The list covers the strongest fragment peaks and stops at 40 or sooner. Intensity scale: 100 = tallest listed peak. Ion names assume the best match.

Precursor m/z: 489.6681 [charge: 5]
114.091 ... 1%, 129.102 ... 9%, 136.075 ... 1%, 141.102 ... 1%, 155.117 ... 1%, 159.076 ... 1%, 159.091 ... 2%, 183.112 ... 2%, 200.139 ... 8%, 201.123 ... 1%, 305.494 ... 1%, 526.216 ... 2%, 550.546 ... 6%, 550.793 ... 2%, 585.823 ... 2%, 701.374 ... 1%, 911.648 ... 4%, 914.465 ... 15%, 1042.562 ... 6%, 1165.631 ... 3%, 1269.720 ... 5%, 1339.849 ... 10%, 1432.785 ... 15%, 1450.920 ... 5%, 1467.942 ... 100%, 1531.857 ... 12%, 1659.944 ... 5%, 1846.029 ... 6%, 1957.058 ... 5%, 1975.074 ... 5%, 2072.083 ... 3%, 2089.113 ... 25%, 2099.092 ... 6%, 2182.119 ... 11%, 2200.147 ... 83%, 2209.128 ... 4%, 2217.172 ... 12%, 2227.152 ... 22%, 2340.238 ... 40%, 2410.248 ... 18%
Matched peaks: 2200.147 = y17-NH3 | 2089.113 = y16 | 914.465 = y7 | 1432.785 = y11 | 2217.172 = y17 | 1531.857 = y12 | 200.139 = a2 | 1846.029 = y14 | 1042.562 = y8 | 1659.944 = y13 | 1269.720 = y10 | 1957.058 = y15-H2O | 1975.074 = y15 | 1165.631 = y18++ | 2072.083 = y16-NH3 | 159.091 = imm(W) | 136.075 = imm(Y) | 305.494 = y7+++
Peptide: NIQNEWKVYVKKPLDREER
Confidence: 0.99
Monoisotopic mass: 2443.2972 Da | Error: +2.8 ppm | Cleavages seen: 11 of 18 | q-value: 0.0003 | Neutral mass: 2443.304 Da | Order taken from the database: V10-K11, P13-R19

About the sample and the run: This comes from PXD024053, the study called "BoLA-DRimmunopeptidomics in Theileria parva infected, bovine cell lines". Material from Bos taurus was analysed. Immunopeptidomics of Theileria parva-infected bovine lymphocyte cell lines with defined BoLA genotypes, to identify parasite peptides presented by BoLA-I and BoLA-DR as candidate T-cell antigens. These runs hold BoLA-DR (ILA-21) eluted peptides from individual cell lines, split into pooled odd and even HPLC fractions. Undigested sample; no protease applied.